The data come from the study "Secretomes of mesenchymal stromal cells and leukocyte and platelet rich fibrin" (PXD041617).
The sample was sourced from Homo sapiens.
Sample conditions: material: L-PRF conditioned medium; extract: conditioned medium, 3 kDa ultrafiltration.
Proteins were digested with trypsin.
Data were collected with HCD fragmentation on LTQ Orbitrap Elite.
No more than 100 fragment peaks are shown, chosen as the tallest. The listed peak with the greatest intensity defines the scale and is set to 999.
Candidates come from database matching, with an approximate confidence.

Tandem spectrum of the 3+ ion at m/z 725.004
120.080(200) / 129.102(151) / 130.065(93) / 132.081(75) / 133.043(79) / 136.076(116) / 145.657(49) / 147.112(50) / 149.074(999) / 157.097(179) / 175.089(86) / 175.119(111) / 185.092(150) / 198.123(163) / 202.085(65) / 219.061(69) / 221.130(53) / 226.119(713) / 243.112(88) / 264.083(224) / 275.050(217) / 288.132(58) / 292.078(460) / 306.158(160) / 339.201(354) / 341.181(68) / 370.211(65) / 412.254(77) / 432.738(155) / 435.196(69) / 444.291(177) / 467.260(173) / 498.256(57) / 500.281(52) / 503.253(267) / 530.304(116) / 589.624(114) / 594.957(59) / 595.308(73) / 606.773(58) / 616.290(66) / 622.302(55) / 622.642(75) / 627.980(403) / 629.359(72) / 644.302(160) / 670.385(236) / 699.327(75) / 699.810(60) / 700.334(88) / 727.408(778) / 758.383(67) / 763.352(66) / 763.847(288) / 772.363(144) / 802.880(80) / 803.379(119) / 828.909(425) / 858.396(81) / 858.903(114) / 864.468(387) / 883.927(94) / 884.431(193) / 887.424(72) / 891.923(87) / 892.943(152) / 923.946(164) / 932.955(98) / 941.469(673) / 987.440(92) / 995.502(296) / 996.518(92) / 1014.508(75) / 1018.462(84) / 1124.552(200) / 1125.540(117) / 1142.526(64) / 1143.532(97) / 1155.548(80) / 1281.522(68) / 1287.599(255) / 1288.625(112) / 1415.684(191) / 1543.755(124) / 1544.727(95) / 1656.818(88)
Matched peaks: 133.043 Imm-C(cam) | 136.076 Imm-Y | 198.123 internal PQ-CO | 226.119 internal PQ | 264.083 a2 | 292.078 b2 | 339.201 internal PQL | 370.211 internal QLQ | 432.738 y8^2 | 444.291 y4 | 467.260 internal PQLQ | 498.256 y9^2 | 627.980 y16^3 | 644.302 y11^2 | 670.385 y6 | 699.327 y12-H2O^2 | 727.408 y7 | 758.383 internal PQLQQY | 763.352 y13-H2O^2 | 763.847 y13-NH3^2 | 772.363 y13^2 | 828.909 y14^2 | 864.468 y8 | 883.927 y15-H2O^2 | 884.431 y15-NH3^2 | 892.943 y15^2 | 932.955 y16-NH3^2 | 941.469 y16^2 | 995.502 y9 | 1124.552 y10 | 1287.599 y11 | 1415.684 y12 | 1543.755 y13 | 1656.818 y14
First choice: MC(cam)PQLQQYEMHGPEGLRV, probability 99%
PTMs: carbamidomethylation on C2
Intensity explained: 58%
Cleavages seen: 12 of 17
From protein: Alpha-2-macroglobulin (A2M, P01023)
Protein positions: 688-705
Cleavage: one end was not made by the enzyme
Residues whose order the peaks leave open: M1-C2, P13-E14, G15-V18